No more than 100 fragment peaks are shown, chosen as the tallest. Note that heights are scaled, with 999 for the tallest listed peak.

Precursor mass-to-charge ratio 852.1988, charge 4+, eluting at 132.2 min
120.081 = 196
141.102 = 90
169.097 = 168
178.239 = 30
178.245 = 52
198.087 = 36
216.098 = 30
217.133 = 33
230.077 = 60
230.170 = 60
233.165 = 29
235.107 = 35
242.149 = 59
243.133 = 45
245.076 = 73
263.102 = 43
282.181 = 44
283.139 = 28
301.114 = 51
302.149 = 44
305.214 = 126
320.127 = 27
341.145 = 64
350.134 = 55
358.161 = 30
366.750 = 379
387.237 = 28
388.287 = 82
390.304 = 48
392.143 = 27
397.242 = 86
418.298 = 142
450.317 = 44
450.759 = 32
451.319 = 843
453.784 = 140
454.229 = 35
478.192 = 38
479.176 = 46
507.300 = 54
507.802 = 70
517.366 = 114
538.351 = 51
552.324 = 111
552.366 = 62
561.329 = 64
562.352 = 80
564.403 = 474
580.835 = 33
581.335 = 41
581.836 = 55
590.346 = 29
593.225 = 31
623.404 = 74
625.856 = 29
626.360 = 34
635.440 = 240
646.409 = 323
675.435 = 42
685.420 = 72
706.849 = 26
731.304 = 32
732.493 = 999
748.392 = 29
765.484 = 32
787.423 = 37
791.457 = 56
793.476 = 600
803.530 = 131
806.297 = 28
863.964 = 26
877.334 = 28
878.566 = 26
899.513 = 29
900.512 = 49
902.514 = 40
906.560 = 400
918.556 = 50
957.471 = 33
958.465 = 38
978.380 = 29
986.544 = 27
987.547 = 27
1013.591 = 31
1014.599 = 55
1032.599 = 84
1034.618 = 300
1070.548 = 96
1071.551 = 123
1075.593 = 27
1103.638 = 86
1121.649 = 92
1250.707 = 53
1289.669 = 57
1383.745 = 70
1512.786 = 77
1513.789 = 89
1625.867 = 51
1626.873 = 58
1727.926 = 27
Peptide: [TMTpro]-IVEFLQSFDEITAM[Oxidation]TGDGVNDAPALK[TMTpro], probability 0.99
Modified residues: a TMTpro tag on the N-terminus, oxidation on M14 and a TMTpro tag on K26
Elemental formula: C139[13C]14H243N31[15N]4O49S
Matched intensity: 73%
Backbone bonds with an ion: 17 of 25
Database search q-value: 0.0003
Protein: Sarcoplasmic/endoplasmic reticulum calcium ATPase 2 (ATP2A2, P16615)
Residues: 686-711
Order not shown by the fragments: F8-D9, T12-V19
Assigned peaks: 451.319 is y1; 564.403 is y2; 635.440 is y3; 732.493 is y4; 366.750 is y4^2; 803.530 is y5; 918.556 is y6; 1032.599 is y7; 418.298 is b1; 517.366 is b2; 646.409 is b3; 793.476 is b4; 906.560 is b5; 1034.618 is b6; 1121.649 is b7; 1383.745 is b9; 1512.786 is b10; 1625.867 is b11; 507.802 is y7-H2O^2; 1103.638 is b7-H2O; 1250.707 is b8-H2O; 390.304 is a1; 765.484 is a4; 878.566 is a5; 141.102 is int(AP-CO); 169.097 is int(AP); 198.087 is int(QS-H2O); 216.098 is int(QS); 230.077 is int(ND); 235.107 is int(SF); 242.149 is int(LQ); 243.133 is int(EI); 245.076 is int(DE); 263.102 is int(FD); 282.181 is int(PAL); 301.114 is int(NDA); 320.127 is int(TAM[Oxidation]); 350.134 is int(SFD); 358.161 is int(DEI); 392.143 is int(FDE); 478.192 is int(QSFD); 479.176 is int(SFDE); 120.081 is immonium F; 305.214 is intact tag; 1513.789 is b10 iso1; 1626.873 is b11 iso1

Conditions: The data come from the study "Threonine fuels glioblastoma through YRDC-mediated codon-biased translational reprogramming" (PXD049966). The sample was taken from Homo sapiens. Cell pellets lysed in NP-40 buffer with protease and phosphatase inhibitors; 50 µg protein trypsin-digested, TMTpro labelled, fractionated, and analysed on an Orbitrap Fusion Lumos with MS2 acquisition. The sample: strain: GSC456; material: glioblastoma stem cells; health: glioblastoma; fraction: 04. Peptides were generated by digestion with trypsin. Fragmentation: HCD; instrument: Orbitrap Fusion Lumos.